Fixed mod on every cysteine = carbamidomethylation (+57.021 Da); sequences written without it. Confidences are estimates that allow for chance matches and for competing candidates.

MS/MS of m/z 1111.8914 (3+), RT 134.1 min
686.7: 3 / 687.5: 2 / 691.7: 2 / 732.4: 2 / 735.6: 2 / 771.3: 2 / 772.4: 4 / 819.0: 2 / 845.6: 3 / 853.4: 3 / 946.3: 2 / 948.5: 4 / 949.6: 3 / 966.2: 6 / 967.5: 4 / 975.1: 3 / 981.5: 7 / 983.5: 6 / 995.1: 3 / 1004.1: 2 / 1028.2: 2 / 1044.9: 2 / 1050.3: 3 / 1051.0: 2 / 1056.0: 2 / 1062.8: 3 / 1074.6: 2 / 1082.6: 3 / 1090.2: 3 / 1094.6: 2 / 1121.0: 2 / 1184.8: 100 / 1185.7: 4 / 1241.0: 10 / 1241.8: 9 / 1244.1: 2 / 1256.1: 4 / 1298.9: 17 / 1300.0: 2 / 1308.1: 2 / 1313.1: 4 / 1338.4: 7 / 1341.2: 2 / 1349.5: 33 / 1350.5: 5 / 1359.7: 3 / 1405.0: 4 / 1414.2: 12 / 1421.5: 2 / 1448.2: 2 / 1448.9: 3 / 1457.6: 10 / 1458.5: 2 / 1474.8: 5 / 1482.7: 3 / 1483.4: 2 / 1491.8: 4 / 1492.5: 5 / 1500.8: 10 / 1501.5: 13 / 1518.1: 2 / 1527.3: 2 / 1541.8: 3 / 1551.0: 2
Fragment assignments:
- 845.6: y15(2+)
- 1062.8: y19(2+)
- 1184.8: y21(2+) +PF
- 1241.0: y22(2+) +I
- 1298.9: y23(2+) +D
- 1349.5: y24(2+) +T
- 1414.2: y25(2+) +E
- 1457.6: y26(2+) +S
- 1500.8: y27(2+) +S
- 853.4: b8
Best hit: AYVSSETDIPFYAEAFGIR(+10.01)EENVVPTGVPR(+10.01)
Match confidence: 0.99
Molecular formula: C138[13C]12H225N29[15N]8O48 | Calculated mass: 3332.6468 Da | Precursor error: +1.7 ppm | Backbone bonds with an ion: 9 of 29 | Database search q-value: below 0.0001 | Protein match: CDP-glycerol glycerophosphotransferase family protein (NWMN_0187, A0A0H3KA93) | Residues: 334-363 | Residues whose order the peaks leave open: A1-V3, P10-F11, Y12-A15, F16-R30

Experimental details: The sample originates from Staphylococcus aureus subsp. aureus str. Newman. The study examines how a T-box riboswitch and RNase III/RNase J-mediated RNA decay control the methionine biosynthesis operon metICFE-mdh in Staphylococcus aureus. For proteomics, bacteria grown in chemically defined medium without methionine were given methionine and sampled over time, both for label-free protein quantification and for protein half-life determination by a SILAC-style heavy/light arginine and lysine medium switch. Proteins were digested with trypsin. The data were collected using CID fragmentation. Expect fragment mass errors of up to 0.5 m/z.